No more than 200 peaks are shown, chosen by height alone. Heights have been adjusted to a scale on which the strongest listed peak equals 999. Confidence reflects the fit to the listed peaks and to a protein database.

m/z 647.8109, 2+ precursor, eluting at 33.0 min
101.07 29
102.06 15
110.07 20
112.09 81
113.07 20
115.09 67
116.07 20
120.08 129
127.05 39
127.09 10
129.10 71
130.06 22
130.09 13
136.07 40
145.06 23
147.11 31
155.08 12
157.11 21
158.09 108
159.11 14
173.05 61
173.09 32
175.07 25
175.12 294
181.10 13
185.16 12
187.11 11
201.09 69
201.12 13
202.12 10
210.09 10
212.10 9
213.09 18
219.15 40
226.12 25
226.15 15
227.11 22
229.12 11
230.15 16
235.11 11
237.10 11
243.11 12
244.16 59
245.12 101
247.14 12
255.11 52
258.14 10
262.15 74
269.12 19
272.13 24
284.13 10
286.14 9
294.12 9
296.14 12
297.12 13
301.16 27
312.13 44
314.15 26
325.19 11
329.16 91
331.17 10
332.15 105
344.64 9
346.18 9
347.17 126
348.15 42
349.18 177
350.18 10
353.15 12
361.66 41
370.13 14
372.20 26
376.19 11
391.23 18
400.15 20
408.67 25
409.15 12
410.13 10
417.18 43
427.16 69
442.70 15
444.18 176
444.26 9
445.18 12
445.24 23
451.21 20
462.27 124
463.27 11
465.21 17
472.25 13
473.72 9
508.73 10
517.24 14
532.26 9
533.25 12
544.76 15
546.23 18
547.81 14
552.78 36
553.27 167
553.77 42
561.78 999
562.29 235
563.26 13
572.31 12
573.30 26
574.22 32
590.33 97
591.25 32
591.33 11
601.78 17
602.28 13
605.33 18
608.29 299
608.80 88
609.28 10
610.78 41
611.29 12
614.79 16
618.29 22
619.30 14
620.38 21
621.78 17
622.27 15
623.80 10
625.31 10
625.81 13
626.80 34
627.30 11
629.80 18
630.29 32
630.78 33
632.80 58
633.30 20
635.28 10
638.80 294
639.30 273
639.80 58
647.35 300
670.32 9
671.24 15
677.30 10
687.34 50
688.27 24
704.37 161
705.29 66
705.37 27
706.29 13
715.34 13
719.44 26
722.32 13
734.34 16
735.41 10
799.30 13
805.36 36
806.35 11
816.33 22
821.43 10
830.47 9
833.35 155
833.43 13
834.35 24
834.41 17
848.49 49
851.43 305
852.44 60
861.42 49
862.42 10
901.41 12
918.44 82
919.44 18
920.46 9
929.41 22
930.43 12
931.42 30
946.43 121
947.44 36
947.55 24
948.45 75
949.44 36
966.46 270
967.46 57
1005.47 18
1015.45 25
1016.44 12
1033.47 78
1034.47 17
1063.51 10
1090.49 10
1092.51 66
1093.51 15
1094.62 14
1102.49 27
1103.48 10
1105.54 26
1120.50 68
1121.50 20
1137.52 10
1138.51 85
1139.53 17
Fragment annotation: Imm-Q = 101.07; Imm-R-NH3 = 112.09; Imm-F = 120.08; a2 = 145.06; y1-H2O = 157.11; y1-NH3 = 158.09; b2 = 173.05; internal-SS = 175.07; y1 = 175.12; internal-LS = 201.12; internal-NQ = 243.11; y2-NH3 = 245.12; y2 = 262.15; internal-DR = 272.13; a3 = 301.16; b3-NH3 = 312.13; b3 = 329.16; y3-H2O = 331.17; y3-NH3 = 332.15; b6-NH3 2+ = 344.64; y3 = 349.18; y3 isotope = 350.18; b6 2+ = 353.15; b7-NH3 2+ = 408.67; b7 2+ = 417.18; b4-NH3 = 427.16; b4 = 444.18; y4-H2O = 444.26; b4 isotope = 445.18; y4-NH3 = 445.24; y4 = 462.27; y4 isotope = 463.27; b8-NH3 2+ = 465.21; b8 2+ = 473.72; b9-NH3 2+ = 508.73; b9 2+ = 517.24; internal-RDFN = 533.25; y9-H2O 2+ = 552.78; y9-NH3 2+ = 553.27; y9-NH3 2+ isotope = 553.77; y9 2+ = 561.78; y9 2+ isotope = 562.29; a5 = 563.26; y5-H2O = 572.31; y5-NH3 = 573.30; b5-NH3 = 574.22; y5 = 590.33; b5 = 591.25; y5 isotope = 591.33; y10-NH3 2+ = 610.78; y10-NH3 2+ isotope = 611.29; prec-H2O 2+ = 638.80; a6 = 677.30; y6-NH3 = 687.34; b6-NH3 = 688.27; y6 = 704.37; b6 = 705.29; y6 isotope = 705.37; b6 isotope = 706.29; a7 = 805.36; a7 isotope = 806.35; b7-NH3 = 816.33; b7 = 833.35; b7 isotope = 834.35; y7-NH3 = 834.41; y7 = 851.43; y7 isotope = 852.44; a8 = 918.44; a8 isotope = 919.44; b8-NH3 = 929.41; b8 = 946.43; b8 isotope = 947.44; y8-H2O = 948.45; y8-NH3 = 949.44; y8 = 966.46; y8 isotope = 967.46; a9 = 1005.47; b9-H2O = 1015.45; b9-NH3 = 1016.44; b9 = 1033.47; b9 isotope = 1034.47; a10 = 1092.51; a10 isotope = 1093.51; b10-H2O = 1102.49; b10-H2O isotope = 1103.48; y9-NH3 = 1105.54; b10 = 1120.50; b10 isotope = 1121.50
Interpretation: GDRDFNQLSSR
Conf.: almost certain, 99%
Modified residues: none | Molecular formula: C52H83N19O20 | Calculated mass: 1293.6062 Da | Mass error: +0.8 ppm | Backbone bonds with an ion: 9 of 10 | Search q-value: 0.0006 | Cleavage: one end was not made by the enzyme | Residues the ladder does not order: G1-D2

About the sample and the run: Digestion was done with trypsin. Analysis was carried out on Q Exactive HF-X.